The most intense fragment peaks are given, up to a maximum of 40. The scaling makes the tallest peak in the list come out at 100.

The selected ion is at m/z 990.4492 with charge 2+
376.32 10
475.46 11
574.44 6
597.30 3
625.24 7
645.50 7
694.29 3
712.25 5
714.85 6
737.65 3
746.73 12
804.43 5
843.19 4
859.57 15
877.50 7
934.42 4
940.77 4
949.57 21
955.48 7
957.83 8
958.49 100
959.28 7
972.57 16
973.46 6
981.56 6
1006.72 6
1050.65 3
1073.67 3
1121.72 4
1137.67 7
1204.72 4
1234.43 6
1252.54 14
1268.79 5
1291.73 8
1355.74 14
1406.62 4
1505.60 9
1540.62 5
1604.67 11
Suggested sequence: (+42.01)-SDQDHSM(+15.99)DEMTAVVK(+229.16)
Confidence: 80%
Next best: (+42.01)-SDQDHSMDEM(+15.99)TAVVK(+229.16) [20%]
Organism: Homo sapiens
Identified fragments for the first candidate:
y6-H2O or y13-H2O²⁺	859.57
y10	1355.74
y5 or y11²⁺	746.73
y2	475.46
b14	1604.67
y1	376.32
b13	1505.60
b5	625.24
y6	877.50
y4	645.50
prec-H2O²⁺	981.56
y3	574.44
y7	1006.72
b10	1234.43
b6	712.25
y9	1268.79
y12²⁺	804.43
b12	1406.62
y8	1121.72
b6-H2O	694.29
a5	597.30

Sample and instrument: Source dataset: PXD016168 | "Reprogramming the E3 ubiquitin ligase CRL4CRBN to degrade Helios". Sample: Homo sapiens. Sample conditions: run type: fraction series; strain: Jurkat; material: cells; health: T-cell acute lymphoblastic leukemia cell line; time: 4 hours; tmt channels: vehicle (DMSO) x3, ALV1 1 µM, ALV2 1 µM; fraction: 14. The peptides come from proteins digested with trypsin. Fragmentation by CID; spectra measured on Orbitrap Fusion Lumos. Low-resolution MS/MS; allow 0.5 m/z on fragment masses.